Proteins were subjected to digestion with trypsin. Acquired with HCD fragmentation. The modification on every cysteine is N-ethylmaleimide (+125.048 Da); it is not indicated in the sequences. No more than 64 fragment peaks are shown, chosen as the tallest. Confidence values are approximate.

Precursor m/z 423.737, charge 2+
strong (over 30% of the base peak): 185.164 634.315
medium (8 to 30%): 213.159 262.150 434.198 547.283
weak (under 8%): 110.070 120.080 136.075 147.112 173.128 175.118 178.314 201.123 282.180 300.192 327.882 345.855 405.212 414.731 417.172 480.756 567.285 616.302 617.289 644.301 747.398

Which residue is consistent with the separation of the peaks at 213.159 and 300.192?
Observed 87.033, residue mass 87.032, matched to serine (S).

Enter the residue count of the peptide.
Its length is 8 residues.

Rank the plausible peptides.
VISLGDSR
How sure: high, 99%
Close rivals: none

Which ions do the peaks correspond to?
mz,ion
173.128,internal IS-CO
175.118,y1
185.164,a2
201.123,internal IS
213.159,b2
262.150,y2
282.180,b3-H2O
300.192,b3
414.731,prec-H2O²⁺
417.172,y4-NH3
434.198,y4
547.283,y5
616.302,y6-H2O
617.289,y6-NH3
634.315,y6
747.398,y7

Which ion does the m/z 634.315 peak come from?
The annotation at m/z 634.315 is y6, which stands for the last 6 residues (SLGDSR), charge 1+.

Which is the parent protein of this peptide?
RHTO0S08e04874g1_1 (RHTO0S_08e04874g, A0A061B1C2, Rhodotorula toruloides), residues 127 to 134; it is shared, with other genes numbering 2.

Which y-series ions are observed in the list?
y1, y2, y4, y5, y6 and y7.

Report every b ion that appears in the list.
b2 and b3.